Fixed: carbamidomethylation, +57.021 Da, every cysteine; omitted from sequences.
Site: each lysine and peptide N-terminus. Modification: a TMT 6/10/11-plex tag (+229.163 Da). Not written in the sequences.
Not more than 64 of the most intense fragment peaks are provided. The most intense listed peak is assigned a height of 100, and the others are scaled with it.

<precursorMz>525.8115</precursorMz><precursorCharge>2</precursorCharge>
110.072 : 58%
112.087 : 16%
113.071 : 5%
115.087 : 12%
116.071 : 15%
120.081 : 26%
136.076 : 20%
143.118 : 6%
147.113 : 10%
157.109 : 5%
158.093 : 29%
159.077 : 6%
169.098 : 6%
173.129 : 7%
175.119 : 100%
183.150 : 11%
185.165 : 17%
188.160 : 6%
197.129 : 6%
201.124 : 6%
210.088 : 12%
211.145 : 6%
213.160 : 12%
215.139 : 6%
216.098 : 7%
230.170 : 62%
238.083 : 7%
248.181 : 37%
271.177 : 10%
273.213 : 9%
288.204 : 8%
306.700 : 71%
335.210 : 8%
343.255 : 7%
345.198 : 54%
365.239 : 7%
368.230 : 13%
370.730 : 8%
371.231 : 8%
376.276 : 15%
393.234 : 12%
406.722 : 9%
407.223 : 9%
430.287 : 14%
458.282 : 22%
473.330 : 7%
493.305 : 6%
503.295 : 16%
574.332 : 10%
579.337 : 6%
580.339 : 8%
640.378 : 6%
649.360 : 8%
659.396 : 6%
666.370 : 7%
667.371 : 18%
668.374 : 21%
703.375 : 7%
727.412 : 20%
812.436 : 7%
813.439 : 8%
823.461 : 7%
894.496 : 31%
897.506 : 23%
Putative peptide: YVSSPLR - 98%
Mods: only the fixed ones; Molecular formula: C45[13C]4H80N11[15N]O13; Calculated mass: 1049.6072 Da; Matched intensity: 29%; Bond coverage: 5 of 6; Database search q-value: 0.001; Protein: Tripeptidyl-peptidase 2 (TppII, Q9V6K1); Position in protein: 1051-1057; Protein's organism: Drosophila melanogaster; Precursor neutral mass: 1049.608 Da; Residues whose order the peaks leave open: V2-S3
Peak assignments:
y1 175.119
intact tag 230.170
y1-NH3 158.093
immonium Y 136.076
immonium R-NH3 112.087
y3-NH3 368.230
b1 393.234
y2-NH3 271.177
y2 288.204
a1 365.239
b4 666.370
b3 579.337
y6-H2O 640.378
y1-H2O 157.109

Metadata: The sample derives from Drosophila melanogaster. The sample: extract: iPOND streptavidin pull-down of EdU-labelled nascent chromatin; multiplexed conditions: EdU pulse and thymidine chase replicates. Protease used: trypsin. The technique used to fragment the peptides was HCD.